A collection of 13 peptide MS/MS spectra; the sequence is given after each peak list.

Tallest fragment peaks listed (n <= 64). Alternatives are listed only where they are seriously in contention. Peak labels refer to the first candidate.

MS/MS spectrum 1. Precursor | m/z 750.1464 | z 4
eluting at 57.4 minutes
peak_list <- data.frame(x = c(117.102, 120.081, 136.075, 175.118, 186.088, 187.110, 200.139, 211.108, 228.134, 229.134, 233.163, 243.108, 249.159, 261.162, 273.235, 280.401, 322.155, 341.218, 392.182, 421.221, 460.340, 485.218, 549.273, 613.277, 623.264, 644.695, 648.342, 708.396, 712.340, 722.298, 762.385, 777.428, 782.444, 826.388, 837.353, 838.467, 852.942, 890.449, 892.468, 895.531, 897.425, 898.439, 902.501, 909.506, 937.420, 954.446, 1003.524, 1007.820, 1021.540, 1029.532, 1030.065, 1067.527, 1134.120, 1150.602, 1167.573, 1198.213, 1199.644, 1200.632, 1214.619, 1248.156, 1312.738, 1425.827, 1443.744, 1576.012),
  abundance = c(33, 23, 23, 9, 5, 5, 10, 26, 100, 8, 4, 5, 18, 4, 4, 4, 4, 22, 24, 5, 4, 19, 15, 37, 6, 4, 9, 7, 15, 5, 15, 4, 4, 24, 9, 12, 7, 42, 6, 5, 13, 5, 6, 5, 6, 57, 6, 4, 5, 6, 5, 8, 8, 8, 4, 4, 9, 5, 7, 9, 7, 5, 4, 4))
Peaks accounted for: 175.12 = y1 +R; 322.16 = y2 +M(ox); 485.22 = y3 +Y; 613.28 = y4 +Q; 712.34 = y5 +V; 826.39 = y6 +N; 897.43 = y7 +A; 954.45 = y8 +G; 1067.53 = y9 +L; 228.13 = b2 +VQ; 341.22 = b3 +L; 902.50 = b8; 421.22 = y3-CH4SO; 648.34 = y5-CH4SO; 762.39 = y6-CH4SO; 890.45 = y8-CH4SO; 937.42 = y8-NH3; 1150.60 = y10-CH4SO; 211.11 = b2-NH3; 200.14 = a2; 186.09 = int AN; 233.16 = int FL-CO; 243.11 = int GAN; 261.16 = int FL; 392.18 = int LYD; 120.08 = imm(F); 136.08 = imm(Y)
Peptide matches:
1) VQLYDLGLQIHKDFLFLGANVQYM(ox)R | 99%
Cleavages seen: 12 of 24 | Precursor neutral mass: 2996.556 Da

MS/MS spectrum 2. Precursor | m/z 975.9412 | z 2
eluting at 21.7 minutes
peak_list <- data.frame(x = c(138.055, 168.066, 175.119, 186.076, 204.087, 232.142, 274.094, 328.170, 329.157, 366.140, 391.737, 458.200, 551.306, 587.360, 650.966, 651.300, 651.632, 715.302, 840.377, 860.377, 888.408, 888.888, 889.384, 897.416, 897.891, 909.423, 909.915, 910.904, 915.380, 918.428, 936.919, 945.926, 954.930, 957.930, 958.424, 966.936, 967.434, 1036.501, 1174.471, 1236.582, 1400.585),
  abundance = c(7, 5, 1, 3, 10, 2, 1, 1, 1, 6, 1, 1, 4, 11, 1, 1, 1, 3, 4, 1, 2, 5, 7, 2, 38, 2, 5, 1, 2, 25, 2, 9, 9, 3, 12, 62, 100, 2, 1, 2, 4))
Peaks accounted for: 175.12 = y1 +R; 232.14 = y2 +G; 551.31 = y4 +YR; 1036.50 = y8; 1236.58 = y10 +AE; 918.43 = y15++; 329.16 = b3 +DGR; 458.20 = b4 +E; 715.30 = b6 +QE; 915.38 = b8 +AE; 1174.47 = b10 +QM; 1400.59 = b12 +PE; 860.38 = b14++ +YR; 888.89 = b15++ +G; 909.42 = y15-H2O++; 909.92 = y15-NH3++; 966.94 = p-H2O++; 967.43 = p-NH3++; 889.38 = b15++ M+1
Peptide matches:
1) DGREQEAEQMPEYRGR | 99%
Cleavages seen: 9 of 15 | Precursor neutral mass: 1949.868 Da

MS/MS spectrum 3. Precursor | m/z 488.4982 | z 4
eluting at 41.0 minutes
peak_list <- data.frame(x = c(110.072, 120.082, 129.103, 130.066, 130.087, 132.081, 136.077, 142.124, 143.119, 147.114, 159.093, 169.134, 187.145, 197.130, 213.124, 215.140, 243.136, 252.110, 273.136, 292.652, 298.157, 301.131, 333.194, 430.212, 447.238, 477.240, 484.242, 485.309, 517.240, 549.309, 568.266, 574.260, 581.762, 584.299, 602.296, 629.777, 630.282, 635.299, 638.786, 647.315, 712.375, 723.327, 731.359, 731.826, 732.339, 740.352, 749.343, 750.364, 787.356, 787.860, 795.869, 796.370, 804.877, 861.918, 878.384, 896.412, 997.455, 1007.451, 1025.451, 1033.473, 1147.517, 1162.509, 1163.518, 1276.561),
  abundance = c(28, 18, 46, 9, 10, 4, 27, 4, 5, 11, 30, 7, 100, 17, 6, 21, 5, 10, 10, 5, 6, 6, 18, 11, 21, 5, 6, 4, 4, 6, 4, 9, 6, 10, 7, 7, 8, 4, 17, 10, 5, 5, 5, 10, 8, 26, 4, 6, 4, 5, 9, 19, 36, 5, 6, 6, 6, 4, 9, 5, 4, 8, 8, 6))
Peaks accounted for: 147.11 = y1 +K; 333.19 = y2 +W; 447.24 = y3 +N; 584.30 = y4 +H; 292.65 = y4++; 731.36 = y5 +F; 647.32 = y9++; 740.35 = y10++ +W; 804.88 = y11++ +E; 602.30 = b13+++; 129.10 = y1-H2O; 130.09 = y1-NH3; 430.21 = y3-NH3; 795.87 = y11-H2O++; 796.37 = y11-NH3++; 213.12 = b2-NH3; 484.24 = p-NH3++++; 187.15 = int TI-CO; 197.13 = int TI-H2O; 215.14 = int TI; 243.14 = int IE; 252.11 = int HN; 273.14 = int NW-CO; 301.13 = int NW; 635.30 = int EWYR; 110.07 = imm(H); 120.08 = imm(F); 136.08 = imm(Y); 159.09 = imm(W)
Peptide matches:
1) KTIEWYRENFHNWK | 99%
Cleavages seen: 8 of 13 | Precursor neutral mass: 1949.964 Da

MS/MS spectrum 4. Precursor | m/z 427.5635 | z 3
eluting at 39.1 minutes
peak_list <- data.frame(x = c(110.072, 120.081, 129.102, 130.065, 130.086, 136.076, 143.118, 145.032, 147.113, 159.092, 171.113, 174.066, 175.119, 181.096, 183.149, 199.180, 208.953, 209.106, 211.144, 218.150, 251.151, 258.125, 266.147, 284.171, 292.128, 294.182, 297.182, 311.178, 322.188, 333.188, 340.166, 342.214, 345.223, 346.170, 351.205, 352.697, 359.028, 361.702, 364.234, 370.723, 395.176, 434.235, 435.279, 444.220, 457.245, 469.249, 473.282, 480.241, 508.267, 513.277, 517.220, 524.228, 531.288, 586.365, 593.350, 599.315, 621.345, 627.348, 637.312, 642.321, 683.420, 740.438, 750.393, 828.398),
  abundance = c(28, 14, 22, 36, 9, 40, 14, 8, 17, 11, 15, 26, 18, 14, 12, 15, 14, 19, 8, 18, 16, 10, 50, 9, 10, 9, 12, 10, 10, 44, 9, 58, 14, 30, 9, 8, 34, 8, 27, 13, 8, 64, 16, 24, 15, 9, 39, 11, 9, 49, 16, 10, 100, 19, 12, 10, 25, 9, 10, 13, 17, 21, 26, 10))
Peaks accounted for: 175.12 = y1 +R; 333.19 = y3 +GT; 434.24 = y4 +T; 531.29 = y5 +P; 266.15 = y5++; 364.23 = b3 +LLH; 621.35 = b5 +AW; 311.18 = b5++; 750.39 = b6 +E; 209.11 = y4-NH3++; 513.28 = y5-H2O; 642.32 = y6-H2O; 828.40 = y7-H2O; 199.18 = a2; 251.15 = int LH; 258.13 = int AW; 322.19 = int LHA; 508.27 = int LHAW; 524.23 = int HAWE; 110.07 = imm(H); 159.09 = imm(W)
Peptide matches:
1) LLHAWEPTGTR | 99%
Cleavages seen: 6 of 10 | Precursor neutral mass: 1279.669 Da

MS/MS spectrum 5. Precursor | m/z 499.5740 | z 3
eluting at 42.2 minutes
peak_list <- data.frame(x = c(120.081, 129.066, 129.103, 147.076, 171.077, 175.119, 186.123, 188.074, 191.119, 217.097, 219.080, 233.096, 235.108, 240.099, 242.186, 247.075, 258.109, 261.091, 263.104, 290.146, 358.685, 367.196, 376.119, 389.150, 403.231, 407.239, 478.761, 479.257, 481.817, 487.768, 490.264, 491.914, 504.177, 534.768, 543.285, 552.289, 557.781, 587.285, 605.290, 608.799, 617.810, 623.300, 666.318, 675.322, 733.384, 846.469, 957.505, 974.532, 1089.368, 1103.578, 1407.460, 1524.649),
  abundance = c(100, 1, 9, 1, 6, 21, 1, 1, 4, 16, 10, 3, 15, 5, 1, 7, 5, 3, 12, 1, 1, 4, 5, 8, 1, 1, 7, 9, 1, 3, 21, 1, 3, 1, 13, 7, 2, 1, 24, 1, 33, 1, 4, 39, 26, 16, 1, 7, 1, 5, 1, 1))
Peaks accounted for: 175.12 = y1 +R; 290.15 = y2 +D; 403.23 = y3 +I; 490.26 = y4 +S; 605.29 = y5 +D; 733.38 = y6 +K; 367.20 = y6++; 846.47 = y7 +L; 974.53 = y8 +Q; 487.77 = y8++; 1103.58 = y9 +E; 552.29 = y9++; 617.81 = y10++ +M; 675.32 = y11++ +D; 263.10 = b2 +FD; 587.29 = y5-H2O; 358.69 = y6-NH3++; 957.51 = y8-NH3; 478.76 = y8-H2O++; 479.26 = y8-NH3++; 543.29 = y9-H2O++; 608.80 = y10-H2O++; 666.32 = y11-H2O++; 235.11 = a2; 219.08 = int DM-CO; 233.10 = int ME-CO; 240.10 = int EQ-H2O; 242.19 = int LK; 247.08 = int DM; 258.11 = int EQ; 261.09 = int ME; 376.12 = int DME; 389.15 = int MEQ; 504.18 = int DMEQ; 120.08 = imm(F)
Peptide matches:
1) FDMEQLKDSIDR | 99%
Cleavages seen: 11 of 11 | Precursor neutral mass: 1495.700 Da

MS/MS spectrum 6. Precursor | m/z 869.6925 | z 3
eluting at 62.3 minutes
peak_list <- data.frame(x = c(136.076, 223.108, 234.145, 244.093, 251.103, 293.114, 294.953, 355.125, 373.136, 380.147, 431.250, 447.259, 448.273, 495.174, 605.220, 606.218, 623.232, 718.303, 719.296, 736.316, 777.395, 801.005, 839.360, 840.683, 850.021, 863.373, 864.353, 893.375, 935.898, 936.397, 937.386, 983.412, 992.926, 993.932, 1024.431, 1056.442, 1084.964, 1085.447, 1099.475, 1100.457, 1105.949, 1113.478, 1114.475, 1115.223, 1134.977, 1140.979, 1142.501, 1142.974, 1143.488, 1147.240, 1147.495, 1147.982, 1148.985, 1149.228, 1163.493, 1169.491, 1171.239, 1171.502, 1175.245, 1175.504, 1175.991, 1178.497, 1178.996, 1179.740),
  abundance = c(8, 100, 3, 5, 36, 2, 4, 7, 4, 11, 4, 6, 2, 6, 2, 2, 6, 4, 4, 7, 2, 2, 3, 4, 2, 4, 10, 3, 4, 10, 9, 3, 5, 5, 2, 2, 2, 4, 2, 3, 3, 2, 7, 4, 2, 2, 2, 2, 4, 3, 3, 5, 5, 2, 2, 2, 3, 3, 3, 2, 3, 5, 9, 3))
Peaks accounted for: 234.15 = y2 +SK; 448.27 = y4 +TL; 936.40 = y16++; 992.93 = y17++ +L; 1114.48 = y19++ +DQ; 1179.00 = y20++ +E; 840.68 = y21+++ +Y; 251.10 = b2 +SY; 380.15 = b3 +E; 495.17 = b4 +D; 623.23 = b5 +Q; 736.32 = b6 +L; 431.25 = y4-NH3; 1105.95 = y19-NH3++; 605.22 = b5-H2O; 719.30 = b6-NH3; 223.11 = a2; 244.09 = int DQ; 293.11 = int YE; 355.13 = int EDQ-H2O; 373.14 = int EDQ; 136.08 = imm(Y)
Peptide matches:
1) SYEDQLSMMSDHLC(cam)SMN(deam)ETLSK | 90%
Cleavages seen: 8 of 21 | Precursor neutral mass: 2606.056 Da

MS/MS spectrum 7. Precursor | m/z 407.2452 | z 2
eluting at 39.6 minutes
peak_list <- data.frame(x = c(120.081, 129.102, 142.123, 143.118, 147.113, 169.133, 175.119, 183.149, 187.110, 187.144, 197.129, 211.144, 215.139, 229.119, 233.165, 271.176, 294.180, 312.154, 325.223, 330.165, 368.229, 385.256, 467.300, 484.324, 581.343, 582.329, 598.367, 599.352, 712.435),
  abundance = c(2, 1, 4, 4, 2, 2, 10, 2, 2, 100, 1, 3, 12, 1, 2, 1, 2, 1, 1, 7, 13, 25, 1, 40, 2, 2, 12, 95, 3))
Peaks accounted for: 175.12 = y1 +R; 385.26 = y3 +PL; 484.32 = y4 +V; 599.35 = y5 +N(deam); 712.44 = y6 +I; 215.14 = b2 +TI; 330.17 = b3 +N(deam); 271.18 = y2-NH3; 368.23 = y3-NH3; 467.30 = y4-NH3; 582.33 = y5-NH3; 197.13 = b2-H2O; 312.15 = b3-H2O; 187.14 = a2; 183.15 = int PL-CO; 211.14 = int PL; 229.12 = int IN(deam)
Peptide matches:
1) TIN(deam)VPLR | 99%
Cleavages seen: 5 of 6 | Precursor neutral mass: 812.476 Da

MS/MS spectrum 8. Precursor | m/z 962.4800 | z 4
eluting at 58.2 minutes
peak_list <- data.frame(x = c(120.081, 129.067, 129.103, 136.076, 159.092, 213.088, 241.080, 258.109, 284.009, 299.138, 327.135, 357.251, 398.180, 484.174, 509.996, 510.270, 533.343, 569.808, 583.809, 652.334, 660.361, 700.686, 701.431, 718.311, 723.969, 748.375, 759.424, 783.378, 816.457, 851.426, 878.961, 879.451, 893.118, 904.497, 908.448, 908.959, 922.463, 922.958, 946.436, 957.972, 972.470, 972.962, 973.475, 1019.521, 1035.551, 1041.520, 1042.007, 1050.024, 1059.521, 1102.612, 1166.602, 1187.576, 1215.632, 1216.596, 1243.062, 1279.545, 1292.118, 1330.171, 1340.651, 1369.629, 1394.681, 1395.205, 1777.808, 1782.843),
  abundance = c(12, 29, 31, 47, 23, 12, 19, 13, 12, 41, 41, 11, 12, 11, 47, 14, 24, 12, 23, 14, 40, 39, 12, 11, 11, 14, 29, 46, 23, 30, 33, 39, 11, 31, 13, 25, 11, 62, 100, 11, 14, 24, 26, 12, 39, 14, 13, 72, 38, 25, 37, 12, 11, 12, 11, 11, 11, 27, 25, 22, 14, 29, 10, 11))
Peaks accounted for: 652.33 = y5; 783.38 = y6 +M; 946.44 = y7 +Y; 1059.52 = y8 +L; 1187.58 = y9 +Q; 1292.12 = y22++; 1340.65 = y23++ +P; 533.34 = b4; 1019.52 = b9; 510.27 = b9++; 1166.60 = b10 +F; 583.81 = b10++; 1035.55 = b19++; 1330.17 = b24++; 129.10 = y1-H2O; 1041.52 = y8-H2O; 972.47 = y16-NH3++; 957.97 = p-NH3++++; 120.08 = imm(F); 136.08 = imm(Y)
Peptide matches:
1) KYLKPSGNMFPTIGDVHLAPFTDEQLYMEQFTK as its M+1 isotope | 90%
Cleavages seen: 10 of 32 | Precursor neutral mass: 3845.891 Da (M+1 peak)

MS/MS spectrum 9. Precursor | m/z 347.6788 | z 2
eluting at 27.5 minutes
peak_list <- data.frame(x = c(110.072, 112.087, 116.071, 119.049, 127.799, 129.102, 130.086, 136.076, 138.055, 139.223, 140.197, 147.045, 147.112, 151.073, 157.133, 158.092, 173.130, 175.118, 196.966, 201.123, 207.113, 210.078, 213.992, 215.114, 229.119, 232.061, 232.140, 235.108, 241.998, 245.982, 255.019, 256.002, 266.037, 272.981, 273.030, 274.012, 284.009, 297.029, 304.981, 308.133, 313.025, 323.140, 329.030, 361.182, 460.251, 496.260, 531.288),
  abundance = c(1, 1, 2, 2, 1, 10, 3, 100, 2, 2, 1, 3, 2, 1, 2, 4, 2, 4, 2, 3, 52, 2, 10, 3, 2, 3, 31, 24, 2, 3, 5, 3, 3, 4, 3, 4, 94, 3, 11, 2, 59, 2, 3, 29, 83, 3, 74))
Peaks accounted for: 175.12 = y1 +R; 232.14 = y2 +G; 361.18 = y3 +E; 460.25 = y4 +V; 531.29 = y5 +A; 235.11 = b2 +YA; 158.09 = y1-NH3; 215.11 = y2-NH3; 207.11 = a2; 201.12 = int VE-CO; 229.12 = int VE; 112.09 = imm(R-NH3); 136.08 = imm(Y)
Peptide matches:
1) YAVEGR | 99%
Cleavages seen: 5 of 5 | Precursor neutral mass: 693.343 Da

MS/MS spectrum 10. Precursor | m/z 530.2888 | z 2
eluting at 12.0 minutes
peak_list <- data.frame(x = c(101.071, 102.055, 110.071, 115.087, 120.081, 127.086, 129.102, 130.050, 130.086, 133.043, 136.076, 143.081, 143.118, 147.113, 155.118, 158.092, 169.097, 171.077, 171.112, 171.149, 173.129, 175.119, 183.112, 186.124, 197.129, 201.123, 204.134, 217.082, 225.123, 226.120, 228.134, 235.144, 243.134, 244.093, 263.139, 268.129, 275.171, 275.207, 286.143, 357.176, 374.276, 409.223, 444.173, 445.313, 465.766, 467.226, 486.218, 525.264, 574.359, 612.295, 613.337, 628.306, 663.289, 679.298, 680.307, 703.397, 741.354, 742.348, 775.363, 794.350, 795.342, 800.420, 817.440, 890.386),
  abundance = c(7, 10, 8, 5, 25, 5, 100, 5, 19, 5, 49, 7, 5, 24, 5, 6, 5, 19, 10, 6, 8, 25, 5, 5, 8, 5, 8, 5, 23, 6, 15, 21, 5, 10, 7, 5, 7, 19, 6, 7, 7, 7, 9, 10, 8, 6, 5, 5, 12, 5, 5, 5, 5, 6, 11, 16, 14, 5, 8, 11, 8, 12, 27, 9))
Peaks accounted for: 147.11 = y1 +K; 275.21 = y2 +K; 374.28 = y3 +V; 445.31 = y4 +A; 574.36 = y5 +E; 703.40 = y6 +E; 817.44 = y7 +N; 409.22 = y7++; 465.77 = y8++ +L; 130.05 = b1 +(ac)-S; 243.13 = b2 +L; 357.18 = b3 +N; 486.22 = b4 +E; 129.10 = y1-H2O; 130.09 = y1-NH3; 800.42 = y7-NH3; 225.12 = b2-H2O; 102.06 = a1; 444.17 = int NEEA
Peptide matches:
1) (ac)-SLNEEAVKK | 99%
Cleavages seen: 8 of 8 | Precursor neutral mass: 1058.563 Da

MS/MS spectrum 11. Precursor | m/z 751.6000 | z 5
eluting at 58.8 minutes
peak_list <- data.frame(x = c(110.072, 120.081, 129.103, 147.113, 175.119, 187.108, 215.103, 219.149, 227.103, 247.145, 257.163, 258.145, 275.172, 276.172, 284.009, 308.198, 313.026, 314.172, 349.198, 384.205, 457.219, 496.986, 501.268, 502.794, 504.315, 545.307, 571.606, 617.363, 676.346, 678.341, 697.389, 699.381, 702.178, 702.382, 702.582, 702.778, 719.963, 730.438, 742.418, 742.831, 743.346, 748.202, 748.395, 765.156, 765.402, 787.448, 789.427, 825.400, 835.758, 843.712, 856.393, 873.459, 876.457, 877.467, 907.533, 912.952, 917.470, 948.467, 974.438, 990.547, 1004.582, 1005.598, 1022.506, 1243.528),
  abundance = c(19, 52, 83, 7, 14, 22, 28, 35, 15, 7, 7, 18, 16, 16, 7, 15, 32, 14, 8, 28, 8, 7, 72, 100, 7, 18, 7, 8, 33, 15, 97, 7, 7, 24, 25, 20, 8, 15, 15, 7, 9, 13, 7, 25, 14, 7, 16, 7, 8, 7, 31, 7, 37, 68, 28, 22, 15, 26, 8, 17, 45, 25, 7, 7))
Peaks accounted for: 147.11 = y1 +K; 275.17 = y2 +Q; 501.27 = y4 +PE; 697.39 = y6 +PV; 349.20 = y6++; 907.53 = y8 +PI; 1004.58 = y9 +P; 502.79 = y9++; 742.42 = y13++; 702.18 = y31^5; 247.15 = b2 +FV; 384.21 = b3 +H; 457.22 = b8++; 742.83 = b13++; 912.95 = b16++ +VQL; 948.47 = b17++ +A; 129.10 = y1-H2O; 257.16 = y2-H2O; 258.15 = y2-NH3; 219.15 = a2; 227.10 = int PE; 276.17 = int FK; 308.20 = int PPI; 504.32 = int PPIPV; 110.07 = imm(H); 120.08 = imm(F); 702.38 = y31^5 M+1; 702.58 = y31^5 M+2; 702.78 = y31^5 M+3
Peptide matches:
1) FVHTSFHGVGHDYVQLAFKVFGFKPPIPVPEQK as its M+1 isotope | 90%
Cleavages seen: 13 of 32 | Precursor neutral mass: 3752.964 Da (M+1 peak)

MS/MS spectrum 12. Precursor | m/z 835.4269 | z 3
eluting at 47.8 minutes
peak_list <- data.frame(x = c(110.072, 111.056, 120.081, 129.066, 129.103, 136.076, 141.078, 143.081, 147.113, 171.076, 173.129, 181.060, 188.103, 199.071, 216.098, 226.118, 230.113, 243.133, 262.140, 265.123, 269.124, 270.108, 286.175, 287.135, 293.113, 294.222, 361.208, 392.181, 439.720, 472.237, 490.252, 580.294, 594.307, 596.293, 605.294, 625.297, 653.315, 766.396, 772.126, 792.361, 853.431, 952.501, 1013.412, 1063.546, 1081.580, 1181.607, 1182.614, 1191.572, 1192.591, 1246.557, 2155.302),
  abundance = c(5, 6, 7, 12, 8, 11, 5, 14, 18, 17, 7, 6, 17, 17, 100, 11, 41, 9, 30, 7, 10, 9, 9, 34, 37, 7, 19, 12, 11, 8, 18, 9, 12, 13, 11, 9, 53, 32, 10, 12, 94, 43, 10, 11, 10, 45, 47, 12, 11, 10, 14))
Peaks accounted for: 147.11 = y1 +K; 262.14 = y2 +D; 361.21 = y3 +V; 490.25 = y4 +E; 653.32 = y5 +Y; 766.40 = y6 +I; 853.43 = y7 +S; 952.50 = y8 +V; 1181.61 = y10 +TQ; 216.10 = b2 +NT; 287.14 = b3 +A; 605.29 = b11++; 129.10 = y1-H2O; 472.24 = y4-H2O; 199.07 = b2-NH3; 269.12 = b3-H2O; 270.11 = b3-NH3; 1191.57 = b11-H2O; 596.29 = b11-H2O++; 188.10 = a2; 230.11 = int TQ; 243.13 = int LE; 286.18 = int TAL; 293.11 = int YE; 392.18 = int YEV; 110.07 = imm(H); 136.08 = imm(Y); 1182.61 = y10 M+1
Peptide matches:
1) NTALETLHQNSITQVSIYEVDK as its M+1 isotope | 90%
Cleavages seen: 12 of 21 | Precursor neutral mass: 2503.259 Da (M+1 peak)

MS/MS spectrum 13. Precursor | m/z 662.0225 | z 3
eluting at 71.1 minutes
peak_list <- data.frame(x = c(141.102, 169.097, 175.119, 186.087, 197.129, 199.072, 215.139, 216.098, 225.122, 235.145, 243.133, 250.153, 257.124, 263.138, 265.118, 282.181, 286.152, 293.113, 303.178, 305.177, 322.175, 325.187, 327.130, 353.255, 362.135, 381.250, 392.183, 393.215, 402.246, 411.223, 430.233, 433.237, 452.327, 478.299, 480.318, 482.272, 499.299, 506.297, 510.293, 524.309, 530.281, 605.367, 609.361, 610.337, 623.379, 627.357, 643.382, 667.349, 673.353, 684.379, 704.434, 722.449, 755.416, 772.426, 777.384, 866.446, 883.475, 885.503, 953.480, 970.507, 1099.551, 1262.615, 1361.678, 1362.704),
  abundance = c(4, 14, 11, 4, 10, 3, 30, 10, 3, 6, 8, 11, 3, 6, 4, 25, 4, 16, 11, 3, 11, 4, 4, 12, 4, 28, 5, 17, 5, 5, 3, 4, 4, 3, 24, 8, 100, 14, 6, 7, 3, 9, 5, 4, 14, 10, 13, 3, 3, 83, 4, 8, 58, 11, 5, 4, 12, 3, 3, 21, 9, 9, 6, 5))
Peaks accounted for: 175.12 = y1 +R; 303.18 = y2 +Q; 402.25 = y3 +V; 499.30 = y4 +P; 250.15 = y4++; 627.36 = y5 +Q; 684.38 = y6 +G; 755.42 = y7 +A; 883.48 = y8 +Q; 970.51 = y9 +S; 1099.55 = y10 +E; 1262.62 = y11 +Y; 1361.68 = y12 +V; 243.13 = b2 +EL; 411.22 = b4 +PA; 524.31 = b5 +L; 623.38 = b6 +V; 722.45 = b7 +V; 885.50 = b8 +Y; 286.15 = y2-NH3; 482.27 = y4-NH3; 610.34 = y5-NH3; 667.35 = y6-NH3; 866.45 = y8-NH3; 953.48 = y9-NH3; 225.12 = b2-H2O; 322.18 = b3-H2O; 393.22 = b4-H2O; 506.30 = b5-H2O; 605.37 = b6-H2O; 704.43 = b7-H2O; 215.14 = a2; 141.10 = int PA-CO; 169.10 = int PA; 186.09 = int GQ; 197.13 = int PV; 216.10 = int SQ; 235.15 = int VY-CO; 257.12 = int QAG; 263.14 = int VY; 265.12 = int YE-CO; 282.18 = int LPA; 293.11 = int YE; 325.19 = int QPV; 381.25 = int PALV; 392.18 = int VYE; 480.32 = int PALVV; 643.38 = int PALVVY
Peptide matches:
1) ELPALVVYESQAGQPVQR | 99%
Cleavages seen: 15 of 17 | Precursor neutral mass: 1983.046 Da

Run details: The specimen is from Homo sapiens. The protease here was trypsin. These are HCD spectra.